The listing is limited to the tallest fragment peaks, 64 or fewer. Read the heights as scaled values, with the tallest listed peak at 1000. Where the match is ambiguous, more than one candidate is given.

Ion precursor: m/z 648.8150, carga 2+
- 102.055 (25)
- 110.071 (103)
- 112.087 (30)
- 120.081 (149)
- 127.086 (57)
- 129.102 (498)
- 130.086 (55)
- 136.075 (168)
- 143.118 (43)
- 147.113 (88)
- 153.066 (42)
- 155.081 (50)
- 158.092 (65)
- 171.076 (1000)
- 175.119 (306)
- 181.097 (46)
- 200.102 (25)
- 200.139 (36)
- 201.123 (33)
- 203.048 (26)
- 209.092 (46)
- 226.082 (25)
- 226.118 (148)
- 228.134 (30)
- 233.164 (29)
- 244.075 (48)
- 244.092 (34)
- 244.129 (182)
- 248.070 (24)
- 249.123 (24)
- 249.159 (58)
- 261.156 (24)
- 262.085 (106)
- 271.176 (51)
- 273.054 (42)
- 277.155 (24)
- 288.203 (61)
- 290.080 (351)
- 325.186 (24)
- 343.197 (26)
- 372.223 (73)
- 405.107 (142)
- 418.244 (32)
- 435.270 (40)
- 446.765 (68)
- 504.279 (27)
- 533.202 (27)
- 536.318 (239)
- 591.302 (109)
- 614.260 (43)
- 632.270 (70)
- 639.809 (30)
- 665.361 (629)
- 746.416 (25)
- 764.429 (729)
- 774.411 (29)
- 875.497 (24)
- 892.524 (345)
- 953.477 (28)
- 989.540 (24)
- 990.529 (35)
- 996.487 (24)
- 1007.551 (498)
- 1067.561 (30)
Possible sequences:
- [Carbamyl]-DMDKVETFLR, 99%
Residues the ladder does not order: D1-M2
Fragment annotation: y6 (764.429), y5 (665.361), y8 (1007.551), b2 (290.080), y7 (892.524), y1 (175.119), y4 (536.318), internal DK (244.129), immonium F (120.081), b3 (405.107), a2 (262.085), b5 (632.270), y7(2+) (446.765), y1-NH3 (158.092), y2 (288.203), y2-NH3 (271.176), b5-H2O (614.260), y3 (435.270), y8-NH3 (990.529), y3-NH3 (418.244), precursor-H2O(2+) (639.809), immonium R-NH3 (112.087), b4 (533.202), y8(2+) (504.279), internal DKV (343.197), y6-H2O (746.416), immonium E (102.055), y8-H2O (989.540), y7-NH3 (875.497), internal TF (249.123)

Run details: Sample origin: Homo sapiens. The sample: clinical group: histologically normal; time: fetal; material: placenta; extract: SDS-PAGE gel protein fractionation; method: gel fractionation, LTQ Orbitrap Velos; fraction: 20. The proteins were cleaved with trypsin. Dissociation method: HCD.